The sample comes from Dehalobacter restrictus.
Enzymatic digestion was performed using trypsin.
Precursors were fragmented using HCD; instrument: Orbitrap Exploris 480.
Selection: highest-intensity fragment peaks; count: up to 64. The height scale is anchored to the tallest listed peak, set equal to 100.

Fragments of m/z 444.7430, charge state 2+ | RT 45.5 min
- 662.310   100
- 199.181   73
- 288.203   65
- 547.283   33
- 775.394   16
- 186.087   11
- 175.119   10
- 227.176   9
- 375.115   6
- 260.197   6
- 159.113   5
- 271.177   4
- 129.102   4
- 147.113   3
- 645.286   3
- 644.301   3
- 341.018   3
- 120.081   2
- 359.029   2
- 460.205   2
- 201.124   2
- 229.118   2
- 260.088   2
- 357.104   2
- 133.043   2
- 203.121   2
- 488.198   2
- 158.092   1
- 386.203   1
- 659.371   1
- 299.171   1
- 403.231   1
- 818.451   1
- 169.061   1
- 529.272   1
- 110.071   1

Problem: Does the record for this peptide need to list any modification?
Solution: Modifications to report: none.

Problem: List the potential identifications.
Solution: {"LIDGSDIR": 0.98}

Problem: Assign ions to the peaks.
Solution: [(175.119, "y1"), (288.203, "y2"), (403.231, "y3"), (547.283, "y5"), (662.310, "y6"), (775.394, "y7"), (227.176, "b2"), (158.092, "y1-NH3"), (271.177, "y2-NH3"), (386.203, "y3-NH3"), (529.272, "y5-H2O"), (644.301, "y6-H2O"), (645.286, "y6-NH3"), (199.181, "a2"), (201.124, "int ID-CO"), (229.118, "int ID"), (260.088, "int DGS"), (375.115, "int DGSD")]

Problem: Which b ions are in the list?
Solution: b2.